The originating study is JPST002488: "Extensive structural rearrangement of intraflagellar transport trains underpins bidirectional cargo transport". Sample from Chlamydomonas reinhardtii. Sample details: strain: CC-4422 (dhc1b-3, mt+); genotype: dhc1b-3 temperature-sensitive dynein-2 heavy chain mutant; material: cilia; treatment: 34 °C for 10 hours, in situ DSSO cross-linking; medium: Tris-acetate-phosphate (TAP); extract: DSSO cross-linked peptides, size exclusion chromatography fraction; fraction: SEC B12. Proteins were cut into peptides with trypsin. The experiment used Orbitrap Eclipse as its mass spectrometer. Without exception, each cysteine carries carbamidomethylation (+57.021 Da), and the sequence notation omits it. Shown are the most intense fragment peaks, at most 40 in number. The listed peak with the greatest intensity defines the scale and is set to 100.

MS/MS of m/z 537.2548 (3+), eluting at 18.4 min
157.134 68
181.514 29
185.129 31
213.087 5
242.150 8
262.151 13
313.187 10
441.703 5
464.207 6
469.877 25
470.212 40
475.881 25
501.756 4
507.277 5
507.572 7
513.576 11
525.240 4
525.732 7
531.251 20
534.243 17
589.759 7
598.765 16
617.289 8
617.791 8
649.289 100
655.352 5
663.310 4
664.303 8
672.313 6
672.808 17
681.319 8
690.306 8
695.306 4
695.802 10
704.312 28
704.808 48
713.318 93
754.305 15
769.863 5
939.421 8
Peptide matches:
  ALQTEQGKSEM[+15.9949]ESR | 0.99
Modified residues: oxidation on M11
Chemical formula: C63H108N20O27S
Calculated monoisotopic mass: 1608.7413 Da
Mass error: +0.8 ppm
Share of listed intensity explained: 82%
Backbone bonds with an ion: 9 of 13
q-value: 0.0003
Precursor neutral mass: 1608.743 Da
Order not fixed by the main ion series: S9-E12, S13-R14
Fragment matches:
a2+ 157.134
b2+ 185.129
int(LQ) 242.150
y2+ 262.151
b3+ 313.187
y7++ 441.703
y8++ 470.212
y12+++ 475.881
y13+++ 513.576
y9-H2O++ 525.240
y9-NH3++ 525.732
prec-H2O+++ 531.251
y9++ 534.243
y10-H2O++ 589.759
y10++ 598.765
y11-CH4SO++ 617.289
y11-CH4SO++ M+1 617.791
y11++ 649.289
y12-CH4SO++ 681.319
y6-CH4SO+ 690.306
y12-H2O++ 704.312
y12-NH3++ 704.808
y12++ 713.318
y6+ 754.305
y13++ 769.863
y8+ 939.421